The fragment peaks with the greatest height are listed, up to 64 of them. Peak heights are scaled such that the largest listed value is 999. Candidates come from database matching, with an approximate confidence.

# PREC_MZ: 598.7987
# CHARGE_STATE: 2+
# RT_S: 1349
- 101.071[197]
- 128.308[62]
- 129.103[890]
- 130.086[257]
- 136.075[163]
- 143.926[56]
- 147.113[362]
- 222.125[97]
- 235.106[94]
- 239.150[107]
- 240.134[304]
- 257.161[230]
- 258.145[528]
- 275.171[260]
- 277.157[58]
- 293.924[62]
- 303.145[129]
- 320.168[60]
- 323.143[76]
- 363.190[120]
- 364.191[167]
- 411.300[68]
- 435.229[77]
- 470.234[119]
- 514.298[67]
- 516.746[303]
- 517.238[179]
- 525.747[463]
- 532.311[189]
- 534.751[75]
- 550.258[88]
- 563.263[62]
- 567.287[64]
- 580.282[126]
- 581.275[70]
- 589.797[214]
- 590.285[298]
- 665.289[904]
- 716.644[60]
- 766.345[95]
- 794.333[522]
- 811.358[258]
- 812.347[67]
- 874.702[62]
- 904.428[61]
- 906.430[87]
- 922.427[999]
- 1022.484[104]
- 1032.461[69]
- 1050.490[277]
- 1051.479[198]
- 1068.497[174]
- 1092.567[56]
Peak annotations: 147.113: y1; 275.171: y2; 532.311: y4; 320.168: b2; 550.258: b4; 665.289: b5; 794.333: b6; 922.427: b7; 1050.490: b8; 525.747: b8^2; 129.103: y1-H2O; 130.086: y1-NH3; 257.161: y2-H2O; 258.145: y2-NH3; 514.298: y4-H2O; 303.145: b2-NH3; 904.428: b7-H2O; 1032.461: b8-H2O; 516.746: b8-H2O^2; 517.238: b8-NH3^2; 1022.484: a8; 589.797: p-H2O^2; 590.285: p-NH3^2; 101.071: imm. Q; 136.075: imm. Y
ID: YRTEDEKQK
Estimated confidence: 99%
Also possible: none found
Modifications: none
Molecular formula: C50H81N15O19
Calculated mass: 1195.5833 Da
Precursor error: -0.4 ppm
Cleavages seen: 6 of 8
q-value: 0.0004
Residues the ladder does not order: Y1-R2, T3-E4

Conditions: Enzyme used for proteolysis: trypsin. The mass spectrometer used was Q Exactive, with HCD as the fragmentation method.